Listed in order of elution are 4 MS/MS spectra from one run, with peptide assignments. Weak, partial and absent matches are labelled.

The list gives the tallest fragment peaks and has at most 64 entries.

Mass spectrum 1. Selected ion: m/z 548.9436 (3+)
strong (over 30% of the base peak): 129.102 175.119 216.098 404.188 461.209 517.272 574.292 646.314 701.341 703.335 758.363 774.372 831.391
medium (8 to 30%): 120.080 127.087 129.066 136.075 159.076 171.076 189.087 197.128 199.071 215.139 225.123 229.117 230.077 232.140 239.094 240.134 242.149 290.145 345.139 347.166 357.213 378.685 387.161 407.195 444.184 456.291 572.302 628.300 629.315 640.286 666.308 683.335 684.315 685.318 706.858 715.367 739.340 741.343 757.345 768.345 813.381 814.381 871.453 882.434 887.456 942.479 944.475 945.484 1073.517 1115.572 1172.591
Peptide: TNEKVE[Carbamidomethyl]LQELNDR
Match confidence: about even
Runners-up: TNEKVELQELND[Carbamidomethyl]R (less likely); TNEKVELQE[Carbamidomethyl]LNDR (less likely)
These differ only in where the modification sits.
Ion assignments, taking the likeliest candidate: 175.119 -> y1; 199.071 -> b2-NH3; 216.098 -> b2; 230.077 -> int. ND; 242.149 -> int. LQ; 290.145 -> y2; 345.139 -> b3; 357.213 -> int. EKV; 378.685 -> y6-H2O 2+; 387.161 -> y3-NH3; 404.188 -> y3; 517.272 -> y4; 572.302 -> b5; 628.300 -> y5-H2O; 646.314 -> y5; 706.858 -> y11-NH3 2+; 715.367 -> y11 2+; 741.343 -> b6-NH3; 757.345 -> y6-NH3; 758.363 -> b6; 774.372 -> y6; 871.453 -> b7; 887.456 -> y7; 1073.517 -> y8; 1172.591 -> y9

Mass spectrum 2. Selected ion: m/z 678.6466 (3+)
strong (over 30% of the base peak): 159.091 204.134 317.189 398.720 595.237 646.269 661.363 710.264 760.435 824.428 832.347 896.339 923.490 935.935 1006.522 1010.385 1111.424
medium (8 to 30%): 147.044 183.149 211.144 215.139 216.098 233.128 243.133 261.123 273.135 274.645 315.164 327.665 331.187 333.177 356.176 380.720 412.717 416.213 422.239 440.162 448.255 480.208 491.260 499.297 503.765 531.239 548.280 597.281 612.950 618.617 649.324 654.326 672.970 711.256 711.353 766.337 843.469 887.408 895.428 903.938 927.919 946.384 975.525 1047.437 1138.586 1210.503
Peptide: YPIEHGIITNWDDM[Oxidation]EK[Carbamidomethyl]
Match confidence: about even
Runners-up: YPIEHGIITNWDDM[Oxidation]E[Carbamidomethyl]K (less likely)
These differ only in where the modification sits.
Ion assignments, taking the likeliest candidate: 159.091 -> imm W; 183.149 -> int. PI-CO; 204.134 -> y1; 211.144 -> int. PI; 215.139 -> int. IT; 216.098 -> int. TN; 233.128 -> a2; 243.133 -> int. IE; 261.123 -> b2; 315.164 -> y2-H2O; 333.177 -> y2; 416.213 -> y3-CH4SO; 440.162 -> y6-NH3 2+; 480.208 -> y3; 503.765 -> b9-H2O 2+; 531.239 -> y4-CH4SO; 595.237 -> y4; 646.269 -> y5-CH4SO; 654.326 -> b11-NH3 2+; 672.970 -> precursor-NH3 3+; 710.264 -> y5; 711.353 -> b12-H2O 2+; 766.337 -> y12 2+; 832.347 -> y6-CH4SO; 887.408 -> y14 2+; 896.339 -> y6; 903.938 -> y15-CH4SO 2+; 923.490 -> b8; 935.935 -> y15 2+; 946.384 -> y7-CH4SO; 1006.522 -> b9-H2O; 1010.385 -> y7; 1047.437 -> y8-CH4SO; 1111.424 -> y8; 1138.586 -> b10

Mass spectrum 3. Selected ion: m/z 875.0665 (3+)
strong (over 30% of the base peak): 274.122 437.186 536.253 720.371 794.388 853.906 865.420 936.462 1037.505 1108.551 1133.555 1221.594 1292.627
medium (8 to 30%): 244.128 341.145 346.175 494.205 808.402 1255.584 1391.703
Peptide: LC[Carbamidomethyl]YVALDFEQEM[Oxidation]ATAASSSSLE[Carbamidomethyl]K
Match confidence: less likely
Ion assignments: 244.128 -> int. ATA; 274.122 -> b2; 437.186 -> b3; 494.205 -> int. C[Carbamidomethyl]YVA; 536.253 -> b4; 720.371 -> b6; 794.388 -> y7; 865.420 -> y8; 936.462 -> y9; 1037.505 -> y10; 1108.551 -> y11; 1255.584 -> y12

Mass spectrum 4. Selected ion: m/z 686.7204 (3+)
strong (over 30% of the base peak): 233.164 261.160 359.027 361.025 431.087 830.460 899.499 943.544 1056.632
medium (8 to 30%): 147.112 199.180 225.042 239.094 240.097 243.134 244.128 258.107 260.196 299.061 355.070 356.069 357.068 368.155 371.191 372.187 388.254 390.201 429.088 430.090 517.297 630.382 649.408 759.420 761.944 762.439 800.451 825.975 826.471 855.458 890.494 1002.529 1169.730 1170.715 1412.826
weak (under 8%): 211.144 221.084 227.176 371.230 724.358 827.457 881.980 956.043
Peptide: FLEQQN[Deamidated]KILLAELEQLK
Match confidence: highly likely
Theoretical neutral mass: 2057.1409 Da
Precursor mass error: -0.7 ppm
Residues the ladder does not order: K7-I8
Ion assignments: 147.112 -> y1; 199.180 -> int. IL-CO; 227.176 -> int. IL; 233.164 -> a2; 240.097 -> int. EQ-H2O; 243.134 -> int. LE; 244.128 -> int. N[Deamidated]K; 258.107 -> int. EQ; 260.196 -> y2; 261.160 -> b2; 371.191 -> int. LEQ; 371.230 -> y3-NH3; 372.187 -> b3-H2O; 388.254 -> y3; 390.201 -> b3; 517.297 -> y4; 630.382 -> y5; 649.408 -> y11 2+; 759.420 -> y6; 761.944 -> y13-H2O 2+; 825.975 -> y14-H2O 2+; 826.471 -> y14-NH3 2+; 830.460 -> y7; 890.494 -> y15-H2O 2+; 899.499 -> y15 2+; 943.544 -> y8; 956.043 -> y16 2+; 1002.529 -> b8; 1056.632 -> y9; 1412.826 -> y12

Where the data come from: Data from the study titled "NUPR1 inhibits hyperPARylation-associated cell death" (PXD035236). Origin (species): Homo sapiens. Conditions of this sample: strain: MiaPaCa-2; material: cell lysate immunoprecipitate; genotype: GFP-NUPR1 overexpression; treatment: control (complete DMEM); time: 24 h; extract: anti-GFP immunoprecipitation (GFP-Trap). Digestion protease: trypsin. The mass spectrometer used was Q Exactive Plus, with HCD as the fragmentation method.